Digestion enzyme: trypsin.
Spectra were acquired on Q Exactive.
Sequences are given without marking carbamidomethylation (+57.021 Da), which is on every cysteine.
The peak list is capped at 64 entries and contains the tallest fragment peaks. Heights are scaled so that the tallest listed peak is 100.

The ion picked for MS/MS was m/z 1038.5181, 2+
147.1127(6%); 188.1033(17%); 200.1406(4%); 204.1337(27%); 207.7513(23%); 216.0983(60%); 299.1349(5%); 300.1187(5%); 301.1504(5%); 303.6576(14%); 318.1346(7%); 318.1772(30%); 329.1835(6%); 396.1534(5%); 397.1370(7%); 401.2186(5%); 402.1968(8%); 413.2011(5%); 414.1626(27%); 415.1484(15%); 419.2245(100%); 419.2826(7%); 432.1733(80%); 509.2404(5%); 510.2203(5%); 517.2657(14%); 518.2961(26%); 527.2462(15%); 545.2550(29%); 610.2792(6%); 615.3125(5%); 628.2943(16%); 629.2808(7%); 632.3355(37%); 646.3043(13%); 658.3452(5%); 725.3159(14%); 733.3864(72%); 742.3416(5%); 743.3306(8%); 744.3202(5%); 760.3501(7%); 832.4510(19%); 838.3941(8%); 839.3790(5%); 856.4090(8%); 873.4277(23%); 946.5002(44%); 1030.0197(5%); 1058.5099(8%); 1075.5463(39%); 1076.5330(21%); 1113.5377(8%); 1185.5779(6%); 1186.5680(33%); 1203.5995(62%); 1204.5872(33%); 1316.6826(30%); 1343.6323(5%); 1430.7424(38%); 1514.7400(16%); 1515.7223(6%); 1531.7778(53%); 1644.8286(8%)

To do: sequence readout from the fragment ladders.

The precursor sits at m/z 1038.5181 with charge 2+, so the neutral mass is 2075.022 Da.

y ladder from the C-terminus, baseline water + proton = 19.018:
y1 147.1127: +128.0949 = K
y2 204.1337: +57.0210 = G
y3 318.1772: +114.0435 = N
y4 419.2245: +101.0473 = T
y5 518.2961: +99.0716 = V
y6 632.3355: +114.0394 = N
y7 733.3864: +101.0509 = T
y8 832.4510: +99.0646 = V
y9 946.5002: +114.0492 = N
y10 1075.5463: +129.0461 = E
y11 1203.5995: +128.0532 = Q
y12 1316.6826: +113.0831 = L/I
y13 1430.7424: +114.0598 = N
y14 1531.7778: +101.0354 = T
MH+ exceeds the last y ion by 544.25, corresponding to residues left unassigned

b series | from N-terminus | start H+ (1.007):
b2 216.0983: +215.0910 = a gap (could be N + T, or Q + S, in either order)
b4 432.1733: +216.0750 = a gap (could be D + T, or E + S, in either order)
b5 545.2550: +113.0817 = L/I
b6 646.3043: +101.0493 = T
b7 760.3501: +114.0458 = N
b8 873.4277: +113.0776 = L/I
b? 1343.6323: +470.2046 = residues left unassigned

The steps fix (215.0910 Da)(216.0750 Da)LTNLQENVTNVTNGK, where a mass stands for residues that they leave open. Leu and Ile weigh the same, so both are written L.

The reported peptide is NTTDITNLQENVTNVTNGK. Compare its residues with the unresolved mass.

215.0910: NT, 215.091 by calculation
216.0750: TD, 216.075 by calculation
Whole peptide: calculated 2075.013 Da, measured 2075.022.

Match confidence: 0.99
Assigned peaks: 147.1127 -> y1+, 188.1033 -> a2+, 204.1337 -> y2+, 216.0983 -> b2+, 299.1349 -> b3-H2O+, 300.1187 -> b3-NH3+, 301.1504 -> y3-NH3+, 318.1772 -> y3+, 329.1835 -> internal-ITN, 401.2186 -> y4-H2O+, 402.1968 -> y4-NH3+, 414.1626 -> b4-H2O+, 415.1484 -> b4-NH3+, 419.2245 -> y4+, 432.1733 -> b4+, 517.2657 -> a5+, 518.2961 -> y5+, 527.2462 -> b5-H2O+, 545.2550 -> b5+, 615.3125 -> y6-NH3+, 628.2943 -> b6-H2O+, 629.2808 -> b6-NH3+, 632.3355 -> y6+, 646.3043 -> b6+, 733.3864 -> y7+, 742.3416 -> b7-H2O+, 743.3306 -> b7-NH3+, 760.3501 -> b7+, 832.4510 -> y8+, 856.4090 -> b8-NH3+, 873.4277 -> b8+, 946.5002 -> y9+, 1030.0197 -> precursor-NH3++, 1058.5099 -> y10-NH3+, 1075.5463 -> y10+, 1185.5779 -> y11-H2O+, 1186.5680 -> y11-NH3+, 1203.5995 -> y11+, 1316.6826 -> y12+, 1343.6323 -> b12+, 1430.7424 -> y13+, 1514.7400 -> y14-NH3+, 1531.7778 -> y14+, 1644.8286 -> y15+